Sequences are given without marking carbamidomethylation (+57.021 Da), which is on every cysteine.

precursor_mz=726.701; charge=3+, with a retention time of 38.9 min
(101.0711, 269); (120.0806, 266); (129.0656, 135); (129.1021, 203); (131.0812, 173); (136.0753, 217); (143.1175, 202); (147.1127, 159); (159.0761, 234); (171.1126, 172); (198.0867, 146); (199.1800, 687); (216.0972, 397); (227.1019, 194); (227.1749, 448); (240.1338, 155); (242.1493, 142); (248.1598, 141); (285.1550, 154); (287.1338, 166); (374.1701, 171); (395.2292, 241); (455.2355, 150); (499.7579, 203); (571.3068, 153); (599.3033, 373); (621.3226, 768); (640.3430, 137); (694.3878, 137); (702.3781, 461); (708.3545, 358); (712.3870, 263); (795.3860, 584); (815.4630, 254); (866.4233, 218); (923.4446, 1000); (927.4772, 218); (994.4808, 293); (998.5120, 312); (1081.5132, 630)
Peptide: LLEDGALSQAVSAGASSPEFTK
Assignment confidence: very strong
Theoretical neutral mass: 2177.0852 Da; Share of listed intensity explained: 84%; Cleavages seen: 15 of 21; Protein match: Protein FAM98A (FAM98A, Q8NCA5); Residues: 23-44; Species: Homo sapiens; Neutral mass: 2177.081 Da; Order not fixed by the main ion series: E3-A6, S8-Q9, P18-E19
Ion assignments: immonium Q (101.07), immonium F (120.08), GA internal (129.07), y1-H2O+ (129.10), SA-CO internal (131.08), AV-CO internal (143.12), y1+ (147.11), SA internal (159.08), AV internal (171.11), SQ-H2O internal (198.09), a2+ (199.18), SQ internal (216.10), PE internal (227.10), b2+ (227.17), GAL internal (242.15), y2+ (248.16), SQA internal (287.13), PEF internal (374.17), y3+ (395.23), a6+ (571.31), b6+ (599.30), y5+ (621.32), y6+ (708.35), b7+ (712.39), y7+ (795.39), y8+ (866.42), y9+ (923.44), b9+ (927.48), y10+ (994.48), b10+ (998.51), y11+ (1081.51)

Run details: The analysed material came from Homo sapiens. Sample conditions: run type: fraction series; strain: MHCC97H; material: cells; health: hepatocellular carcinoma; method: Q Exactive, data-dependent LC-MS/MS. Dissociation method: HCD.